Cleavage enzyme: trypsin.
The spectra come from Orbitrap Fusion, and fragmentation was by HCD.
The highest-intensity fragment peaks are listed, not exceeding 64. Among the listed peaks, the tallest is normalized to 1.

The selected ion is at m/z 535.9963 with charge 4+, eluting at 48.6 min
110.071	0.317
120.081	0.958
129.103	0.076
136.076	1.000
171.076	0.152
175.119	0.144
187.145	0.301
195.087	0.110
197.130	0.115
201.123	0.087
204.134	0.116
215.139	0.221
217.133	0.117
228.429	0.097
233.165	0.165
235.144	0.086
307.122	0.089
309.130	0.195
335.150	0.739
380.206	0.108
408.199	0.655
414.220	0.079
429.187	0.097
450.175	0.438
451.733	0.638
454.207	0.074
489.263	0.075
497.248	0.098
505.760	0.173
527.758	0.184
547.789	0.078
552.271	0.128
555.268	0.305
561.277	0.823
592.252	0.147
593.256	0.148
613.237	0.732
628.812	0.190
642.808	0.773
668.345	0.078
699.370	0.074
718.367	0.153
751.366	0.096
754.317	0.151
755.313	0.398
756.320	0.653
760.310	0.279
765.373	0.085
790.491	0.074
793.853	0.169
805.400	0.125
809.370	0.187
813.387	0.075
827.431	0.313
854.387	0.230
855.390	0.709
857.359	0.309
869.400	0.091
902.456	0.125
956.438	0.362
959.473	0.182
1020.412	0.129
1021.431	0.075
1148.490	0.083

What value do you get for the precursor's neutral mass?
Subtract 1.00728 from the m/z and multiply the result by 4: 2139.956 Da.

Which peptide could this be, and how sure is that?
HGNVFLTSHQYPFYDC[Carbamidomethyl]R
Chance of being right: 99%

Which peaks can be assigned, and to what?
[(110.07, "imm. H"), (120.08, "imm. F"), (136.08, "imm. Y"), (175.12, "y1"), (187.15, "int(LT-CO)"), (195.09, "b2"), (197.13, "int(LT-H2O)"), (215.14, "int(LT)"), (307.12, "y4++"), (309.13, "b3"), (335.15, "y2"), (380.21, "a4"), (408.20, "b4"), (429.19, "y6++"), (450.18, "y3"), (497.25, "b9++"), (552.27, "b10-H2O++"), (555.27, "b5"), (561.28, "b10++"), (613.24, "y4"), (642.81, "b11++"), (668.35, "b6"), (760.31, "y5"), (793.85, "y12++"), (857.36, "y6"), (1020.41, "y7"), (1148.49, "y8")]

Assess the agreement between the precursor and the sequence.
Referenced to the computed m/z of 535.9969, the error is -1.1 ppm.

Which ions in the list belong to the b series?
b2, b3, b4, b5, b6, b9, b10 and b11.

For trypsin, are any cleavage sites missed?
Missed sites: 0.